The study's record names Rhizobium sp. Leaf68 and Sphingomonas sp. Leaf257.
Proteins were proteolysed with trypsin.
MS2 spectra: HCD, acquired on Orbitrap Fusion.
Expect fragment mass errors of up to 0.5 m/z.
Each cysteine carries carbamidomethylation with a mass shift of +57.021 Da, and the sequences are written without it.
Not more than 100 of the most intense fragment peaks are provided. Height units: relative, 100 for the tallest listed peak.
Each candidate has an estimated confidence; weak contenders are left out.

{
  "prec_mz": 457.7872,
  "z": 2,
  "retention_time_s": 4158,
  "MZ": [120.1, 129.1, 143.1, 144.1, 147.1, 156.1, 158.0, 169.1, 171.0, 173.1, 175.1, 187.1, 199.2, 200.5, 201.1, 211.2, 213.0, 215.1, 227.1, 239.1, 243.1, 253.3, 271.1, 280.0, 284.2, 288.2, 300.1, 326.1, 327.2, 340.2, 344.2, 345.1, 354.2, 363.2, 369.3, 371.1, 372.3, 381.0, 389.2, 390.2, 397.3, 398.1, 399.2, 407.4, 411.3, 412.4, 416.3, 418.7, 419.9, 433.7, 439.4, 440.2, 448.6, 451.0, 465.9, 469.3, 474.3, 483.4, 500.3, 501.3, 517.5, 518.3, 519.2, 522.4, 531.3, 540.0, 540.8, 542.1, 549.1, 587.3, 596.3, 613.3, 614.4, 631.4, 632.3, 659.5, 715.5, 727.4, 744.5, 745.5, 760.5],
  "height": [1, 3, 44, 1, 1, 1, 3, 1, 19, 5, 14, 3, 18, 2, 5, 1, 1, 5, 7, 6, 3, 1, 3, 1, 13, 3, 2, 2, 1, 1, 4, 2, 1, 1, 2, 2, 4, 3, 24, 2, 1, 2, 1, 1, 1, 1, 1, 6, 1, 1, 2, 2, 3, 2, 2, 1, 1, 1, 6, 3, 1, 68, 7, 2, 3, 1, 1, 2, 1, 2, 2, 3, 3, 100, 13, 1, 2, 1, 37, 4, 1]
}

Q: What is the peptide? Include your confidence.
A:
1. GLILETLR, near certain, 99%

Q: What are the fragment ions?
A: a(2) = 143.1, y(1)-NH3 = 158.0, b(2) = 171.0, y(1) = 175.1, y(2)-NH3 = 271.1, b(3) = 284.2, y(2) = 288.2, y(3) = 389.2, y(3) M+1 = 390.2, y(4)-H2O = 500.3, y(4) = 518.3, y(4) M+1 = 519.2, y(5)-H2O = 613.3, y(5)-NH3 = 614.4, y(5) = 631.4, y(5) M+1 = 632.3, y(6) = 744.5, y(6) M+1 = 745.5

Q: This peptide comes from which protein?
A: Non-homologous end joining protein Ku (ku, A0ABU5LUV9, Sphingomonas sanguinis), residues 160 to 167.